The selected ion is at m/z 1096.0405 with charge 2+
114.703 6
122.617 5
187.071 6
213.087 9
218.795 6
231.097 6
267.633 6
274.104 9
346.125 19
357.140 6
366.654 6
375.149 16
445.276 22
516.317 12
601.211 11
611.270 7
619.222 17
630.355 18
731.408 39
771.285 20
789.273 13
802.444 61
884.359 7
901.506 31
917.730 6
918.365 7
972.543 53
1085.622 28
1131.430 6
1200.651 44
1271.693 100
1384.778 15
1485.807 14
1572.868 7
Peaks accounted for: 1271.693 [y13]; 802.444 [y8]; 972.543 [y10]; 1200.651 [y12]; 731.408 [y7]; 901.506 [y9]; 1085.622 [y11]; 445.276 [y4]; 346.125 [internal TED]; 630.355 [y6]; 619.222 [b6]; 375.149 [b4]; 1384.778 [y14]; 1485.807 [y15]; 516.317 [y5]; 601.211 [b6-H2O]; 213.087 [internal ET-H2O]; 274.104 [b3]; 1572.868 [y16]; 231.097 [internal ET]; 187.071 [internal GE]; 357.140 [b4-H2O]
Best candidate: SGETEDSTIADIAVATNAGQIK
Confidence: very strong
Molecular formula: C90H151N25O38; Monoisotopic mass: 2190.0652 Da; Share of listed intensity explained: 85%; Bonds covered: 15 of 21; Protein's organism: Bacillus subtilis; Order not shown by the fragments: S1-E3, E5-D6, G19-K22

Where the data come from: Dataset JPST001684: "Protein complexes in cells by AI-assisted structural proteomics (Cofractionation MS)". The sample material stems from Bacillus subtilis subsp. subtilis str. 168. Experimental condition: strain: 168. The digestion used trypsin. Tandem mass spectra were obtained on Q Exactive.